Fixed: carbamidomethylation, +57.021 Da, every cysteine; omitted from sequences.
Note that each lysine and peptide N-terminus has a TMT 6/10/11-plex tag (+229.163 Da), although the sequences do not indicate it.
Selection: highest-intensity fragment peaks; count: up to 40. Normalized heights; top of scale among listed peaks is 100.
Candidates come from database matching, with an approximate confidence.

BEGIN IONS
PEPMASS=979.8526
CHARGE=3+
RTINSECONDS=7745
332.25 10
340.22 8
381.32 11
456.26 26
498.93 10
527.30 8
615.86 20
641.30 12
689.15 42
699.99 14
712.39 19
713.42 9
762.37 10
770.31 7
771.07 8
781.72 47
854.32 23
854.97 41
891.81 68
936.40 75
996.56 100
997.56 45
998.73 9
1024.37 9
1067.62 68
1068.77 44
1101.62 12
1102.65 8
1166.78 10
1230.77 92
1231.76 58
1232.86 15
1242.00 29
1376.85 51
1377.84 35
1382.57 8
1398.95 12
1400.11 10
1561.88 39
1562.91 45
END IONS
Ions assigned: 456.26 y4; 527.30 y5; 996.56 y10; 498.93 y10^2; 1067.62 y11; 1166.78 y12; 1376.85 y14; 689.15 y14^2; 770.31 y15^2; 854.32 y17^2; 1024.37 y20^2; 762.37 b6; 1101.62 b9; 1230.77 b10; 615.86 b10^2; 1398.95 b12; 699.99 b12^2; 1561.88 b13; 781.72 b13^2; 936.40 b16^2; 1242.00 b23^2; 1382.57 b26^2; 997.56 y10 M+1; 1068.77 y11 M+1; 1102.65 b9 M+1; 1231.76 b10 M+1; 1377.84 y14 M+1; 1400.11 b12 M+1; 1562.91 b13 M+1
Suggested sequence: TTTTGAEPLEPAYPLVAPDADAAPAIR
Confidence in the match: 90%
PTMs: only the fixed ones
Formula: C128[13C]4H210N31[15N]O43
Share of listed intensity explained: 82%
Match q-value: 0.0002
Protein: N-alpha-acetyltransferase 25 (PAPYR_5013, A0ABQ8UIZ6)
Position in protein: 288-314
Organism: Paratrimastix pyriformis
Measured neutral mass: 2936.536 Da
Residues whose order the peaks leave open: T1-A6, P8-L9, P11-A12, P14-L15, P18-A22, P24-I26

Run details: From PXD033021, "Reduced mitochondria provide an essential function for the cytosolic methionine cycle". Sample from Paratrimastix pyriformis. Sample conditions: material: cells; tmt channels: differential centrifugation subcellular fractions (LOPIT). The digest was prepared with trypsin. The fragmentation method was CID, and the measurements were made on Orbitrap Fusion. Fragments were measured at unit resolution, so match them within 0.5 m/z.